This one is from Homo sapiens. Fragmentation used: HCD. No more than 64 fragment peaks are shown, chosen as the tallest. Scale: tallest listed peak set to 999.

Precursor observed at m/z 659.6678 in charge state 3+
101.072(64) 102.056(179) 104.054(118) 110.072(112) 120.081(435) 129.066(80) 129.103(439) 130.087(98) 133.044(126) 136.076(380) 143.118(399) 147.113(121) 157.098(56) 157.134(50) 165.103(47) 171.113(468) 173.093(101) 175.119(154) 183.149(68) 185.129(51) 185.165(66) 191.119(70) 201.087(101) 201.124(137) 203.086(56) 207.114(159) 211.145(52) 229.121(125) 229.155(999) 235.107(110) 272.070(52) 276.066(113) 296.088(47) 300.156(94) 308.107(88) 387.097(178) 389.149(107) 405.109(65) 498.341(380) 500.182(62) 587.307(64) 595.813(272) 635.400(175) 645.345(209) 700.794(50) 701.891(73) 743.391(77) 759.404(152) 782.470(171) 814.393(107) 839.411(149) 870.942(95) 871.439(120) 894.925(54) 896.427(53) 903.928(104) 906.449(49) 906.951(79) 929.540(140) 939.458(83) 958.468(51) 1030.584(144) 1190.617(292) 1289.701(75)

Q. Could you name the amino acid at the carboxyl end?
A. Arginine, symbol R.

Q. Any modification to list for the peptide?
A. Yep: carbamidomethylation on C4 and carbamidomethylation on C8.

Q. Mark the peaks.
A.
175.119 y1
498.341 y4
635.400 y5
782.470 y6
929.540 y7
1030.584 y8
1190.617 y9
595.813 y9 2+
645.345 y10 2+
701.891 y11 2+
759.404 y12 2+
839.411 y13 2+
939.458 y15 2+
171.113 b2
300.156 b3
894.925 y14-H2O 2+
143.118 a2
173.093 int AE-CO
183.149 int PL-CO
201.087 int AE
201.124 int DL-CO
211.145 int PL
229.121 int DL
276.066 int C(cam)D
387.097 int EC(cam)D-H2O
389.149 int C(cam)DL
405.109 int EC(cam)D
102.056 imm. E
110.072 imm. H
120.081 imm. F
133.044 imm. C(cam)

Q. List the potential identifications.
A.
1. VAEC(cam)DLVC(cam)TFFHPLLR (0.99)